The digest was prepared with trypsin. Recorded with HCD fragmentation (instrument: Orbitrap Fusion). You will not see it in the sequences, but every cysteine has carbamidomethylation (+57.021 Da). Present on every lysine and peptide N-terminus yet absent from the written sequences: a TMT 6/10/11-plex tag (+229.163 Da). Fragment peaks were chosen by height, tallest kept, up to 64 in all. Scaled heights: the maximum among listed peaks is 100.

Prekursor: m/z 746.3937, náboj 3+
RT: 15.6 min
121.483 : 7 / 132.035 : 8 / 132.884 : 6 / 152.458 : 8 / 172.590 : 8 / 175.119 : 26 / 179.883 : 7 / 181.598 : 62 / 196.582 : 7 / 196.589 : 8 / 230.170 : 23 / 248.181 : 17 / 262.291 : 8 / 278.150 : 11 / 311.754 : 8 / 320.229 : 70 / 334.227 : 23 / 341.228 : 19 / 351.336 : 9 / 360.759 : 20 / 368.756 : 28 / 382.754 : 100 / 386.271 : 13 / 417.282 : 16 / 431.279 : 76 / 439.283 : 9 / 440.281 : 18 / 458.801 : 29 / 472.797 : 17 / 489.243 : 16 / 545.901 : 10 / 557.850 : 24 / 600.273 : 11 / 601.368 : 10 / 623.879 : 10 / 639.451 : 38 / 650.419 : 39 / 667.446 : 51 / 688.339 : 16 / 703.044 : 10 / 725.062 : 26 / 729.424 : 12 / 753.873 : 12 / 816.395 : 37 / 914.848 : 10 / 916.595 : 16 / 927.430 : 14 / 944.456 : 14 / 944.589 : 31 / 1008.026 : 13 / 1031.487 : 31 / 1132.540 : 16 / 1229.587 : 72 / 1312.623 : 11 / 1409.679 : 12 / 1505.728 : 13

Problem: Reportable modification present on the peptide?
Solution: Yes, the following: oxidation on M7.

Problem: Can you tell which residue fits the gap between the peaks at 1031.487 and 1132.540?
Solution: The gap comes to 101.053. The residue that fits is threonine (T), residue mass 101.048.

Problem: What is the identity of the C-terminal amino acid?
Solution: R (arginine).

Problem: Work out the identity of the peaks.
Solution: y1 = 175.119, whole tag = 230.170, b4++ = 334.227, b5++ = 382.754, b1 = 386.271, b6++ = 431.279, b2-NH3 = 440.281, y4 = 489.243, y5-NH3 = 600.273, a4 = 639.451, b4-NH3 = 650.419, b4 = 667.446, y6 = 688.339, prec-CH4SO+++ = 725.062, y8 = 816.395, y9-NH3 = 927.430, y9 = 944.456, b7-CH4SO = 944.589, y10 = 1031.487, y11 = 1132.540, y12 = 1229.587, y13-CH4SO = 1312.623, y14-CH4SO = 1409.679

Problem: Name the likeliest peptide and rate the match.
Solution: RAPLPPM(+15.99)PTSQGAAQGQER - 0.99

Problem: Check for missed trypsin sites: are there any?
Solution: After R1; 1 in total.

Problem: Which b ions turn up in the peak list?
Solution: b1, b4, b5 and b6.

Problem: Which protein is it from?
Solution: Cordon-bleu WH2 repeat protein-like 1 (Cobll1, A0ABK0LX00), residues 367 to 385; the same sequence is also encoded elsewhere (other genes: 1).